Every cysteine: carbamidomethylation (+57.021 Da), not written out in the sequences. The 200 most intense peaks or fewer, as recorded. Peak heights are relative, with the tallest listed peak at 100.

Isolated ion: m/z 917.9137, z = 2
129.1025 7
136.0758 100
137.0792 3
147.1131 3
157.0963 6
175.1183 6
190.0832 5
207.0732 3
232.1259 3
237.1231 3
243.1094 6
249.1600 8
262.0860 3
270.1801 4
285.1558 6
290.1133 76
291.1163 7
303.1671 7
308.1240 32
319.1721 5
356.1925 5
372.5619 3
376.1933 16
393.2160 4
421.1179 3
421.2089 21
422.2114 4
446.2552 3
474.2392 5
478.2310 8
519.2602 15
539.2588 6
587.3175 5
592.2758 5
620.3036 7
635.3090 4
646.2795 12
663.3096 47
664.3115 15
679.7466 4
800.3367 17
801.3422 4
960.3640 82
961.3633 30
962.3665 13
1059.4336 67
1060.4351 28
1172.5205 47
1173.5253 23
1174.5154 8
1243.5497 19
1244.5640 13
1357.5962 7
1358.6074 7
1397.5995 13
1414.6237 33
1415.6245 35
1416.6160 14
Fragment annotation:
175.1183,y1+ +R
319.1721,y3+ +GS
376.1933,y4+ +G
539.2588,y5+ +Y
800.3367,y7+ +TC
960.3640,y8+ +C
1059.4336,y9+ +V
1172.5205,y10+ +L
1243.5497,y11+ +A
1357.5962,y12+ +N
1414.6237,y13+ +G
308.1240,b2+ +(+43.01)-TY
421.2089,b3+ +L
478.2310,b4+ +G
592.2758,b5+ +N
663.3096,b6+ +A
1397.5995,y13-NH3+
290.1133,b2-H2O+
646.2795,b6-NH3+
393.2160,a3+
243.1094,int(GNA)
262.0860,int(CT)
285.1558,int(LGN)
356.1925,int(LGNA)
474.2392,int(LVCT)
136.0758,imm. Y
137.0792,imm. Y M+1
291.1163,b2-H2O+ M+1
422.2114,b3+ M+1
664.3115,b6+ M+1
801.3422,y7+ M+1
961.3633,y8+ M+1
962.3665,y8+ M+2
1060.4351,y9+ M+1
1173.5253,y10+ M+1
1244.5640,y11+ M+1
1358.6074,y12+ M+1
1415.6245,y13+ M+1
1416.6160,y13+ M+2
Proposed sequence: (+43.01)-TYLGNALVCTCYGGSR (secure, 99%)
PTMs: carbamylation on the N-terminus; Chemical formula: C76H119N23O26S2; Precursor error: -0.5 ppm; Intensity explained: 89%; Protein match: Fibronectin (FN1, P02751); Residues whose order the peaks leave open: T1-Y2, T10-C11, G14-S15

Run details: Species: Homo sapiens. Recorded for this sample: material: lung tissue; clinical group: adjacent non-tumor lung; method: label-free LC-MS/MS, Q Exactive, basic reversed-phase fractionation; fraction: bRPLC fraction 03. The protease used was trypsin. Fragmentation type: HCD.